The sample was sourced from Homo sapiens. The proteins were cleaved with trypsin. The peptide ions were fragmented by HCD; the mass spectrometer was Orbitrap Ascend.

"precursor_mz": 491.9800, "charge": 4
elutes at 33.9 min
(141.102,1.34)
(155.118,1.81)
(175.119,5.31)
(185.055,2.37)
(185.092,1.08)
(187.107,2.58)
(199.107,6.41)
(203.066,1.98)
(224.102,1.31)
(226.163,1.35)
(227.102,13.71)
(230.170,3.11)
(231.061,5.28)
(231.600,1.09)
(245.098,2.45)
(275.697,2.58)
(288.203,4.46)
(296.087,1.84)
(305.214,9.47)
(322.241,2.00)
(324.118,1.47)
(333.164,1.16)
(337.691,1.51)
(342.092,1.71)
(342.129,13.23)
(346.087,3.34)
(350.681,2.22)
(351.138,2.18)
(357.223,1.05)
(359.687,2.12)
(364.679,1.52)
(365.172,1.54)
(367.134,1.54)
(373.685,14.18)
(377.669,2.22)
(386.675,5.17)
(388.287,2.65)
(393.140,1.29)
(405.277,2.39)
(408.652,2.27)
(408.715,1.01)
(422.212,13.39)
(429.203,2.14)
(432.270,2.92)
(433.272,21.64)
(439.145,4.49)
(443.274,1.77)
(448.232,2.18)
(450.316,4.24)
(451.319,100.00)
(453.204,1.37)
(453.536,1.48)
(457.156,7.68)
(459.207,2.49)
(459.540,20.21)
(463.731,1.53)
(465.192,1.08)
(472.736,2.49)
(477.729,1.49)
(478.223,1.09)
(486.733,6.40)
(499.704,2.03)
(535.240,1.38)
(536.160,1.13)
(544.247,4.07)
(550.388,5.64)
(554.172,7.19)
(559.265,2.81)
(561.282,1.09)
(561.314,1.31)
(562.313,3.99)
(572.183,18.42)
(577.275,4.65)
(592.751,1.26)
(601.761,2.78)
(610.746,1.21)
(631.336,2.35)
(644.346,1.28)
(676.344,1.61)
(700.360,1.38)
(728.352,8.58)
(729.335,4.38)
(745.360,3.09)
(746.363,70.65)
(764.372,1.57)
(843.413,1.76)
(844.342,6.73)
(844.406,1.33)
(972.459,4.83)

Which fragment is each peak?
199.107 is PE-CO internal, 203.066 is DD-CO internal, 226.163 is y1++, 227.102 is PE internal, 231.061 is DD internal, 275.697 is y2++, 305.214 is tag ion, 324.118 is DPE-H2O internal, 342.129 is DPE internal, 346.087 is DDD internal, 405.277 is a1+, 433.272 is b1+, 448.232 is y5++, 451.319 is y1+, 457.156 is DPED internal, 550.388 is y2+, 561.282 is y7++, 562.313 is b2+, 572.183 is PEDDD internal, 631.336 is b3-H3PO4+, 746.363 is b4-H3PO4+, 843.413 is b5-H3PO4+, 844.342 is b4+, 972.459 is b6-H3PO4+

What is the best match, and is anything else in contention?
* [TMTpro]-QES[Phospho]DPEDDDVK[TMTpro] - 99%

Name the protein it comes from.
Pinin (PNN, Q9H307), residues 98 to 108.

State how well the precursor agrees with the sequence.
The theoretical value, m/z 491.9800, yields a relative error of 0.0 ppm.

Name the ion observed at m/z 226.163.
The peak at m/z 226.163 comes from y1++, that is, the last residue (K), charge 2+.

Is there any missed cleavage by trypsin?
Missed sites: 0.